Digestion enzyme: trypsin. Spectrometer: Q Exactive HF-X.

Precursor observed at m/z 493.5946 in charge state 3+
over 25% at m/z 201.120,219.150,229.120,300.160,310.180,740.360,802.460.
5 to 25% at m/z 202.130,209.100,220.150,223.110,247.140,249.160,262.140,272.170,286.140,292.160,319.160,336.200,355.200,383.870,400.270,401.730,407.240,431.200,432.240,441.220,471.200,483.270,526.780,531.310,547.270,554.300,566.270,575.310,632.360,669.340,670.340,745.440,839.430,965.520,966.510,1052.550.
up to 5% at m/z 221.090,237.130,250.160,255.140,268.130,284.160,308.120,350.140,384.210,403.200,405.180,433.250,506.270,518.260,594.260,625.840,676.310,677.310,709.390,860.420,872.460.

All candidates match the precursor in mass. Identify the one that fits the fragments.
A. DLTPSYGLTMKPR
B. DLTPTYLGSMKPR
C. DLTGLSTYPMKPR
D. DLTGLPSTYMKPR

A
Match counts for b and y ions: 15 for A, 8 for B, 6 for C and 6 for D.

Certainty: secure, 99%
Ion assignments:
272.170  y2
400.270  y3
531.310  y4
632.360  y5
745.440  y6
802.460  y7
401.730  y7²⁺
965.520  y8
483.270  y8²⁺
1052.550  y9
526.780  y9²⁺
575.310  y10²⁺
625.840  y11²⁺
229.120  b2
677.310  b6
518.260  y9-NH3²⁺
201.120  a2
268.130  int TPS-H2O
286.140  int TPS
403.200  int GLTM
405.180  int PSYG